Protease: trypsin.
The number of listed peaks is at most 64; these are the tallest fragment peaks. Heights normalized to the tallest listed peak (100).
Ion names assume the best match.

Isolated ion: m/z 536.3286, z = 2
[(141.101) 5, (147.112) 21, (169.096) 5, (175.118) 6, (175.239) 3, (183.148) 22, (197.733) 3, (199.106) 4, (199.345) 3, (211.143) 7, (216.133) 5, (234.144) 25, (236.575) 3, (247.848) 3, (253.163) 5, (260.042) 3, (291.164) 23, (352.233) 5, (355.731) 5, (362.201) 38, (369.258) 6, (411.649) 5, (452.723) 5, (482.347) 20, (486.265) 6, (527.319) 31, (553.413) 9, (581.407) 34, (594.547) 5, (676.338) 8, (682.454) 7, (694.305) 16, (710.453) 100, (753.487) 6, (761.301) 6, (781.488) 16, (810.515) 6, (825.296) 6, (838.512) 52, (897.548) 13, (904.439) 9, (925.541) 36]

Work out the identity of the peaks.
710.453 is b6; 838.512 is b8; 362.201 is y4; 925.541 is b9; 581.407 is b5; 527.319 is p-H2O++; 234.144 is y2; 291.164 is y3; 147.112 is y1; 482.347 is b4; 781.488 is b7; 897.548 is a9; 553.413 is a5; 682.454 is a6; 810.515 is a8; 369.258 is b3; 216.133 is y2-H2O; 352.233 is b3-NH3; 253.163 is b2-NH3; 355.731 is b6++

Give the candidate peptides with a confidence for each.
RLVIVEAGSK
Conf.: 99%

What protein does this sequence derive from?
Sucrose nonfermenting 4-like protein (SNF4, Q944A6), residues 460 to 469 (not unique: other genes encoding it, 2).

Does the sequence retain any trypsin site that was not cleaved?
The enzyme failed to cut after R1, giving a count of 1.

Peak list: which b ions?
b3, b4, b5, b6, b7, b8 and b9.

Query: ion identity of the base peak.
What appears at m/z 710.453 is b6, namely the first 6 residues (RLVIVE), charge 1+.